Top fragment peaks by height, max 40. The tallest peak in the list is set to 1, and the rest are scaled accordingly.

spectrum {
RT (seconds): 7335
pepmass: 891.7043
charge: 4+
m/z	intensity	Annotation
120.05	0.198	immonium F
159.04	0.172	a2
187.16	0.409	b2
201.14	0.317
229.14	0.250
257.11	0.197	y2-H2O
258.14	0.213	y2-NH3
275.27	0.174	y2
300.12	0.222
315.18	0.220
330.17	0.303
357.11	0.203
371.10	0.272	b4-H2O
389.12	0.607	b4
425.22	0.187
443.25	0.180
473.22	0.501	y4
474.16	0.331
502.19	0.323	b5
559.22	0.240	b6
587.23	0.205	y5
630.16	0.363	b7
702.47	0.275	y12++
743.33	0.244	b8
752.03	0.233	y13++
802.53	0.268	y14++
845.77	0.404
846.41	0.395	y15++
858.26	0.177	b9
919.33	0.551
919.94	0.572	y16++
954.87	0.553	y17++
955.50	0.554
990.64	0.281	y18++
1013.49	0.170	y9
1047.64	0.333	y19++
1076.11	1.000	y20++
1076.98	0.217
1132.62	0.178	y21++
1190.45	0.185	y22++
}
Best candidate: ADSDIGALDLTLDIGNAAFSTVFSRPVTENPTQK
Estimated probability: 99%
Competing matches: nothing close
Modified residues: none
Chemical formula: C155H247N41O55
Calculated monoisotopic mass: 3562.7791 Da
Matched intensity: 69%
Observed mass: 3562.788 Da

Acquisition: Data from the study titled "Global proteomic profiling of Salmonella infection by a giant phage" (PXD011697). The origin of the sample is Salmonella phage SPN3US. Recorded for this sample: material: cells; medium: M9CA medium with glucose. Digestion protease: trypsin. Mass spectrometer used: Orbitrap Fusion Lumos. Low-resolution MS/MS; allow 0.5 m/z on fragment masses.